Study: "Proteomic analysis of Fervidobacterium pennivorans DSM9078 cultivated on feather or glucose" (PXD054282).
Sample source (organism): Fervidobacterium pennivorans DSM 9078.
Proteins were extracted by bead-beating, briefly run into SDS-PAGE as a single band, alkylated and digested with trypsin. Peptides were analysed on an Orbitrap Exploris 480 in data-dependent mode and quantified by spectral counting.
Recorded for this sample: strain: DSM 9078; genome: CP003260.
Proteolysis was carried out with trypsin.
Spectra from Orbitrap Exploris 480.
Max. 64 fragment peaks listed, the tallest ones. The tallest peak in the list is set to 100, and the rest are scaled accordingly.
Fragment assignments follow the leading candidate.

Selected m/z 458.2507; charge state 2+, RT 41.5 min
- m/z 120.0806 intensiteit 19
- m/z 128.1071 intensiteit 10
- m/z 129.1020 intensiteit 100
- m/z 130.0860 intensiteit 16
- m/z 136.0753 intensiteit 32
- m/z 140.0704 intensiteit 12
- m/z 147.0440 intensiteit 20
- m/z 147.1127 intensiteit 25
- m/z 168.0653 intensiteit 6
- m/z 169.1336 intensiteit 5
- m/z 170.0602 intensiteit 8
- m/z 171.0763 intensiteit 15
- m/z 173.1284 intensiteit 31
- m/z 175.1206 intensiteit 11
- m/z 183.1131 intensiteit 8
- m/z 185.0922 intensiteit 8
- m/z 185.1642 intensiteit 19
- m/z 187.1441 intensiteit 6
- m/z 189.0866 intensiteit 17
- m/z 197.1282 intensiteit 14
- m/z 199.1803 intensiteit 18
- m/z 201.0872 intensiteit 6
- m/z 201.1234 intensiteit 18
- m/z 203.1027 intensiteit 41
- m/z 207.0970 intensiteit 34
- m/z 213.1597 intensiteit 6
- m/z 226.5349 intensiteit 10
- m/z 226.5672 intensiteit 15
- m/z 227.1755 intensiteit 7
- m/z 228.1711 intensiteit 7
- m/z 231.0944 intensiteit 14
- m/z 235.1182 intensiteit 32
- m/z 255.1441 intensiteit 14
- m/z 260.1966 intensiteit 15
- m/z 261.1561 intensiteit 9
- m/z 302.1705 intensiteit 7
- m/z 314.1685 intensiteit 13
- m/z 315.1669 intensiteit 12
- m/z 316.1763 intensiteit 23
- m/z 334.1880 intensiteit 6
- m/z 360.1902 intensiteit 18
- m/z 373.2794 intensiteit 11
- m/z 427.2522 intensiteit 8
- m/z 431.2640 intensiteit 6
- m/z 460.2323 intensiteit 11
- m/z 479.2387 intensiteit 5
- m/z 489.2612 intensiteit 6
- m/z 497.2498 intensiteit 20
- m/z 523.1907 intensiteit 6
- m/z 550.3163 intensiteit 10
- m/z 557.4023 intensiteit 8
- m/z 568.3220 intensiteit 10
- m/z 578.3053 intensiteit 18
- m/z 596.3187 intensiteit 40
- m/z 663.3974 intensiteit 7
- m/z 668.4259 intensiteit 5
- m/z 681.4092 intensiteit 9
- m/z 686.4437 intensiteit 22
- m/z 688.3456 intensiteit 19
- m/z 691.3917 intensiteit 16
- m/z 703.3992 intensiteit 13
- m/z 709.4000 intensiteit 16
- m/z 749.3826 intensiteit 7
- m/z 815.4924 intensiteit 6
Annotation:
- 207.10: y2
- 235.12: b2
- 334.19: b3
- 497.25: b4
- 596.32: b5
- 709.40: b6
- 189.09: y2-H2O
- 302.17: y3-H2O
- 316.18: b3-H2O
- 479.24: b4-H2O
- 578.31: b5-H2O
- 691.39: b6-H2O
- 568.32: a5
- 681.41: a6
- 360.19: PVY internal
- 136.08: imm. Y
Assignment: HPVYVLTS
Confidence in the match: 98%
Competing matches: none
Calculated mass: 914.4862 Da | Precursor error: +0.7 ppm | Bonds covered: 5 of 7 | Taxon: Fervidobacterium pennivorans | Measured neutral mass: 914.487 Da